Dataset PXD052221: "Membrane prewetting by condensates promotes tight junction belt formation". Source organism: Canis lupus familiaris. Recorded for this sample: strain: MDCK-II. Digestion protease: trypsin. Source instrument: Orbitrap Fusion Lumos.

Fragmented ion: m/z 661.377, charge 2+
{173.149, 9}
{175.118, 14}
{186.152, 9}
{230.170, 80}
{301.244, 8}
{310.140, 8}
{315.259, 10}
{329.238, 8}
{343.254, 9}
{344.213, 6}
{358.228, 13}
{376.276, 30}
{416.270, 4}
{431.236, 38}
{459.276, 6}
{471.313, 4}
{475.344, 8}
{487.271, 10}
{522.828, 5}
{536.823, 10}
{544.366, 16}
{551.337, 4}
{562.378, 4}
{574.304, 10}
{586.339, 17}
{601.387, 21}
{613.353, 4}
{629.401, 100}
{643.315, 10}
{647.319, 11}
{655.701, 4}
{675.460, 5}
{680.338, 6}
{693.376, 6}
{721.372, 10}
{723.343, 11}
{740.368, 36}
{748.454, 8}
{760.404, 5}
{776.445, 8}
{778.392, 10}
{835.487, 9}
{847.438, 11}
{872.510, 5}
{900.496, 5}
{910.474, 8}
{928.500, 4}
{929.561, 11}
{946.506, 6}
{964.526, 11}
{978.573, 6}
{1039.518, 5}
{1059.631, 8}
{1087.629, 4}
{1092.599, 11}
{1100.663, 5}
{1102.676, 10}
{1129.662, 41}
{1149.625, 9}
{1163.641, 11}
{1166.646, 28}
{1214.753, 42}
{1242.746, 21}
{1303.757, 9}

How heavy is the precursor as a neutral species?
From (m/z − 1.00728) × 2 we get 1320.739 Da.

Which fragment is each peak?
y1 +K[+229.1629]: 376.276
y3 +PA: 544.366
y4 +G: 601.387
y5 +F: 748.454
y6 +S: 835.487
y7 +E: 964.526
b1 +[+229.1629]-Q: 358.228
b2 +E: 487.271
b3 +S: 574.304
b4 +F: 721.372
b5 +G: 778.392
a2: 459.276
a4: 693.376
cleaved tag: 230.170

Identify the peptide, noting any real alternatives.
[+229.1629]-QESFGPAK[+229.1629] (confidence 0.98)

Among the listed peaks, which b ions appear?
b1, b2, b3, b4 and b5.

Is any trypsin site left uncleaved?
No missed sites.